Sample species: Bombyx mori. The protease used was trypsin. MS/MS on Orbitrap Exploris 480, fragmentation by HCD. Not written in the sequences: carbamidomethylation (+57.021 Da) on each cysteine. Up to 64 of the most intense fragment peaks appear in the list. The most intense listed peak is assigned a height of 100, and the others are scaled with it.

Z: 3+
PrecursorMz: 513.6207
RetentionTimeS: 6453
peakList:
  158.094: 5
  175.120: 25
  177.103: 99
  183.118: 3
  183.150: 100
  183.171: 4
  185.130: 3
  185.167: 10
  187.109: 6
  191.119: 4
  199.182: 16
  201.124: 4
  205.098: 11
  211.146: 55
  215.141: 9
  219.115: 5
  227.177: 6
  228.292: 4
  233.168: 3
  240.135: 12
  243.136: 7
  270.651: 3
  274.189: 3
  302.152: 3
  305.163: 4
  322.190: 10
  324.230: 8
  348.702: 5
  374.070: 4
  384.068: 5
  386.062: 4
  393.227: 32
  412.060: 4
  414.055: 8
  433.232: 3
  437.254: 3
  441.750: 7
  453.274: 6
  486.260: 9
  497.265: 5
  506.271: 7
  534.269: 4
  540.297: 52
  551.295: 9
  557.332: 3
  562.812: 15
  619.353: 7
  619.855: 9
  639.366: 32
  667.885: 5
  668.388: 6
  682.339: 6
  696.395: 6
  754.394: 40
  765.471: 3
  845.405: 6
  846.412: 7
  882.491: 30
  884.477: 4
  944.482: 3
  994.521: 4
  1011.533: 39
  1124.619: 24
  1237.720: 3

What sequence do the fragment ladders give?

The precursor ion at m/z 513.6207 carries charge 3+, so its neutral mass is 1537.840 Da.

With water plus a proton (19.018) as the starting point, the y ladder from the C-terminus reads:
y1 175.120: +156.102 = R
y2 322.190: +147.070 = F
y3 393.227: +71.037 = A
y4 540.297: +147.070 = F
y5 639.366: +99.069 = V
y6 754.394: +115.028 = D
y7 882.491: +128.097 = K
y8 1011.533: +129.042 = E
y9 1124.619: +113.086 = L/I
From the final y ion to the full peptide (MH+): 414.23 = an open gap

Stepping through the b ions from the N-terminus, beginning from a proton (1.007):
b2 205.098: +204.091 = possibly F + G (order not shown)
b3 302.152: +97.054 = P

Given the precursor mass, the b ion at 302.152 and the y ion at 1124.619 break bonds that are 113.08 apart: L/I

That gives (204.091 Da)PLLEKDVFAFR; these steps do not settle the rest. Mass does not tell L from I, so L stands for either.

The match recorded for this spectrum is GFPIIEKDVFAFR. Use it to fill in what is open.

GF accounts for the 204.091 gap (calc. 204.090).
Total: 1537.829 Da calculated, 1537.840 Da from the precursor.

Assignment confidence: very high, 99%
Ions assigned: y1-NH3 at 158.09; y1 at 175.12; a2 at 177.10; int(PI-CO) at 183.15; int(FA-CO) at 191.12; int(II-CO) at 199.18; b2 at 205.10; int(PI) at 211.15; int(IE-CO) at 215.14; int(FA) at 219.12; int(II) at 227.18; int(IE) at 243.14; y4 2+ at 270.65; b3 at 302.15; y2-NH3 at 305.16; y2 at 322.19; int(PII) at 324.23; y3 at 393.23; y7-NH3 2+ at 433.23; y7 2+ at 441.75; int(PIIE) at 453.27; int(IEKD) at 486.26; y8-H2O 2+ at 497.27; y8 2+ at 506.27; y4 at 540.30; y9 2+ at 562.81; y10 2+ at 619.35; y10 2+ iso1 at 619.86; y5 at 639.37; y11 2+ at 667.89; y11 2+ iso1 at 668.39; int(PIIEKD) at 696.40; y6 at 754.39; y7 at 882.49; y8 at 1011.53; y9 at 1124.62